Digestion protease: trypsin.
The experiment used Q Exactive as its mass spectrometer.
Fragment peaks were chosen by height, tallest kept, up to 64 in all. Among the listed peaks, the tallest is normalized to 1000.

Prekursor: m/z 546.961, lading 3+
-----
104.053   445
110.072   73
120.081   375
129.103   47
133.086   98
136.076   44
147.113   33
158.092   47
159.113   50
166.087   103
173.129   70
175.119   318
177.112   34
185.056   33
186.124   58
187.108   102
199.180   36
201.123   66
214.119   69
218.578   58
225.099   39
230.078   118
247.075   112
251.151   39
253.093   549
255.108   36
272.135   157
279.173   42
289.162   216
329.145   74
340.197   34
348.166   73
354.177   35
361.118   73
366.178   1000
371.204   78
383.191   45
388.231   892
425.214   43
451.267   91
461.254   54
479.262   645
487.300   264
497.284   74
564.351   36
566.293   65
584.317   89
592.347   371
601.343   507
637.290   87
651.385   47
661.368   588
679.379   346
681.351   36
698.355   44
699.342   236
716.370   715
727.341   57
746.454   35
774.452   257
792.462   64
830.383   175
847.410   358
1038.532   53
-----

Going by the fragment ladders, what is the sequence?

The precursor at m/z 546.961, charge 3+, has a neutral mass of 1637.861 Da.

y ladder from the C-terminus, baseline water + proton = 19.018:
y1 175.119: +156.101 = R
y2 289.162: +114.043 = N
y3 388.231: +99.069 = V
y4 487.300: +99.069 = V
y5 601.343: +114.043 = N
y6 716.370: +115.027 = D
y7 847.410: +131.040 = M
Last y -> MH+ (whole peptide): 791.46 = residues left unassigned

b ions in order from the N-terminus, measured from a proton (1.007):
b2 253.093: +252.086 = a gap (could be D + H, in either order)
b3 366.178: +113.085 = L/I
b4 479.262: +113.084 = L/I
b5 592.347: +113.085 = L/I
b6 679.379: +87.032 = S
b7 792.462: +113.083 = L/I
b9 1038.532: +246.070 = a gap (could be D + M, in either order)

What the steps support is <gap 252.086>LLLSLMDNVVNR; they leave the rest open. L stands for leucine or isoleucine, which have the same mass.

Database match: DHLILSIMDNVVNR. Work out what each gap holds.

252.086: DH, 252.086 by calculation
Peptide mass: 1637.856 Da (calculated).

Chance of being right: 99%
What each peak is:
104.053: imm. M
110.072: imm. H
158.092: y1-NH3
173.129: int. LS-CO
175.119: y1
186.124: int. NV-CO
201.123: int. LS
214.119: int. NV
225.099: a2
230.078: int. DN
247.075: int. MD
251.151: int. HL
253.093: b2
272.135: y2-NH3
289.162: y2
329.145: int. DNV
340.197: b6^2
348.166: b3-H2O
361.118: int. MDN
366.178: b3
371.204: y3-NH3
388.231: y3
451.267: a4
461.254: b4-H2O
479.262: b4
487.300: y4
564.351: a5
584.317: y5-NH3
592.347: b5
601.343: y5
651.385: a6
661.368: b6-H2O
679.379: b6
698.355: y6-H2O
699.342: y6-NH3
716.370: y6
774.452: b7-H2O
792.462: b7
830.383: y7-NH3
847.410: y7
1038.532: b9